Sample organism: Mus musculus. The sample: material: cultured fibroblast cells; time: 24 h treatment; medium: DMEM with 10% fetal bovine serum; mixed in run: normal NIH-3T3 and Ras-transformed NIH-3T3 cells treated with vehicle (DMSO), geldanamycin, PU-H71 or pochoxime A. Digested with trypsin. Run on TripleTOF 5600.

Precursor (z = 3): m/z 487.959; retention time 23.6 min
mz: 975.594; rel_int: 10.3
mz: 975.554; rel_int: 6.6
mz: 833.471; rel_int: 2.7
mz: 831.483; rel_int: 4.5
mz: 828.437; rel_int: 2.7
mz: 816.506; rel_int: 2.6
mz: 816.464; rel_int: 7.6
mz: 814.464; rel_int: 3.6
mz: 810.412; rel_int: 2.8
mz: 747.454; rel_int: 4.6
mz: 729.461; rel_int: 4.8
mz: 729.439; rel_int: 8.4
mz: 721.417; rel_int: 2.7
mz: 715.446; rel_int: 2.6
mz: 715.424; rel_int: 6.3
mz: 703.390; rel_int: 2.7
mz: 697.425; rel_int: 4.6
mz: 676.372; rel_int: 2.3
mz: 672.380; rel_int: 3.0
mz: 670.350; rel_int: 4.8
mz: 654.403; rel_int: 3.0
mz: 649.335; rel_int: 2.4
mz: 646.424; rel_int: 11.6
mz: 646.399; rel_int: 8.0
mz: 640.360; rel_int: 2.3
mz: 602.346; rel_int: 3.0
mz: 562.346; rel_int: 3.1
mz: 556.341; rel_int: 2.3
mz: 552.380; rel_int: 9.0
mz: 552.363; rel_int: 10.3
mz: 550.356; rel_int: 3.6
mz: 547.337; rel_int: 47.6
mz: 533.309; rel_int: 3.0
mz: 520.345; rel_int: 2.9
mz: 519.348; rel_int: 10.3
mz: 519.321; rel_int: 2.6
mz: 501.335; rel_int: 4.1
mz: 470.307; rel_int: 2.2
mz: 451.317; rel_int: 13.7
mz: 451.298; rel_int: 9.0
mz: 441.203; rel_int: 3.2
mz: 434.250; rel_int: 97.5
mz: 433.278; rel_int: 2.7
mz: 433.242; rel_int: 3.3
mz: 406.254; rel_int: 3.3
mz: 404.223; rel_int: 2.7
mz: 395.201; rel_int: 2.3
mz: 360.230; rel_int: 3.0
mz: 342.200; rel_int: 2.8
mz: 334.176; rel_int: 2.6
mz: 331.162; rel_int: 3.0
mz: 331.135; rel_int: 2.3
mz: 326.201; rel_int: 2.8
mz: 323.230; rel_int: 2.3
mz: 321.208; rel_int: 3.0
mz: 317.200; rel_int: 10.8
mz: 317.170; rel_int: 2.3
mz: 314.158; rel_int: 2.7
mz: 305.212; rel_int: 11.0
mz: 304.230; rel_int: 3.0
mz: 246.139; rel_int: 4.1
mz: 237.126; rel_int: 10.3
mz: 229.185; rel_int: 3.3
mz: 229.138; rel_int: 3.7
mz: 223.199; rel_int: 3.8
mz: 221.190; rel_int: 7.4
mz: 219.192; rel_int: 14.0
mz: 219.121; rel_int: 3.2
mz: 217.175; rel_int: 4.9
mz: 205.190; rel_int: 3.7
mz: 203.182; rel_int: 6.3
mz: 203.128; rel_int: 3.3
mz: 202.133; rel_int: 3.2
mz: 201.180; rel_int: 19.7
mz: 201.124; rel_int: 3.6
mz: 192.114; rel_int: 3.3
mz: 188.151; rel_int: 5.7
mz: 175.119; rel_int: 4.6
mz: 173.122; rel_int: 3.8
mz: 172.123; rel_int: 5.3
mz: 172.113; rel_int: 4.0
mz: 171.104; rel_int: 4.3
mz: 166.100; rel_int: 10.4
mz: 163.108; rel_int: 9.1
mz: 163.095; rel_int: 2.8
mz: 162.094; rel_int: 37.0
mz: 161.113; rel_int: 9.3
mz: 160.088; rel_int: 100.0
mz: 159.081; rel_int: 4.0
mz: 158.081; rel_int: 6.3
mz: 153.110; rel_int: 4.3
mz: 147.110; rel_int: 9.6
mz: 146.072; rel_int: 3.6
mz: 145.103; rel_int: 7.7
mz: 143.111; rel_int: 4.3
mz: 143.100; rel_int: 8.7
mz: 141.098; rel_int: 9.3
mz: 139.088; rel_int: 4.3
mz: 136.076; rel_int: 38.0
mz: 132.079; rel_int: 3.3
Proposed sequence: [iTRAQ8plex]-EIVTYTK[iTRAQ8plex]
Match probability: 99%
Mods: an iTRAQ 8-plex tag on the N-terminus and an iTRAQ 8-plex tag on K7
Matched intensity: 34%
Bonds covered: 6 of 6
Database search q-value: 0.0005
Protein's organism: Mus musculus
Neutral mass: 1460.855 Da
Assigned peaks:
m/z 451.317: y1
m/z 552.363: y2
m/z 715.424: y3
m/z 816.464: y4
m/z 434.250: b1
m/z 547.337: b2
m/z 646.399: b3
m/z 747.454: b4
m/z 697.425: y3-H2O
m/z 729.439: b4-H2O
m/z 406.254: a1
m/z 519.348: a2
m/z 136.076: immonium Y
m/z 305.212: cleaved tag